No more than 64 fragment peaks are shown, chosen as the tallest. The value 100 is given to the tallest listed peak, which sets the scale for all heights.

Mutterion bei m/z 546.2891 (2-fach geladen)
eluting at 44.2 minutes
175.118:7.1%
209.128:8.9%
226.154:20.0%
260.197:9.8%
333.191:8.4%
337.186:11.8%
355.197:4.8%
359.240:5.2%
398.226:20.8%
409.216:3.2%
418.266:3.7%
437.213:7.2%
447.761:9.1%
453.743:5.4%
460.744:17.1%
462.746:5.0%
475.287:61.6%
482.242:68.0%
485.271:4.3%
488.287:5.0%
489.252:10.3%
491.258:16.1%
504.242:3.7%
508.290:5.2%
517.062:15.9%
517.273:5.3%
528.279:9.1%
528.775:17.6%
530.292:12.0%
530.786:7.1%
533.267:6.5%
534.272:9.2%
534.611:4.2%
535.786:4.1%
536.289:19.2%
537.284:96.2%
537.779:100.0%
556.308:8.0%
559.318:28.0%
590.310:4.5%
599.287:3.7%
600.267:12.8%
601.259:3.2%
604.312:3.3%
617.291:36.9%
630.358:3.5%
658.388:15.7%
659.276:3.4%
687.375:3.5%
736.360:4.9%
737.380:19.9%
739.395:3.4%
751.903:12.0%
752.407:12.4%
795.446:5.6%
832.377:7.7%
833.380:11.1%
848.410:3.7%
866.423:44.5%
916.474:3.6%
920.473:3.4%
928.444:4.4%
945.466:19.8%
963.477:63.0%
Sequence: KPEFDTNLK
Confidence: secure, 99%
Precursor error: -2.0 ppm
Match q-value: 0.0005
Precursor neutral mass: 1090.564 Da
Stretches of unproven order: T6-N7
What each peak is: 260.20: y2, 475.29: y4, 590.31: y5, 737.38: y6, 866.42: y7, 963.48: y8, 482.24: y8 2+, 226.15: b2, 355.20: b3, 617.29: b5, 832.38: b7, 945.47: b8, 848.41: y7-H2O, 209.13: b2-NH3, 337.19: b3-H2O, 599.29: b5-H2O, 600.27: b5-NH3, 928.44: b8-NH3, 537.28: parent-H2O 2+, 537.78: parent-NH3 2+

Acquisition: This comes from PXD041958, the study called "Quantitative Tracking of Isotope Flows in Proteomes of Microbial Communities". The study develops a proteomic stable isotope probing method that identifies and quantifies 15N incorporation into thousands of proteins from microbial community samples. It was validated with acid mine drainage biofilm standards of known 15N enrichment and then used to follow 15N flow from established into regrowing biofilms over time. These runs are repeat injections of one dynamic SIP sample at the first time point. Recorded for this sample: organism: acid mine drainage microbial community; material: biofilm; time: time point 0; setting: laboratory bioreactor, 40 °C, aerobic. Proteins were cut into peptides with trypsin. The mass spectrometer used was LTQ Orbitrap Velos, with CID as the fragmentation method.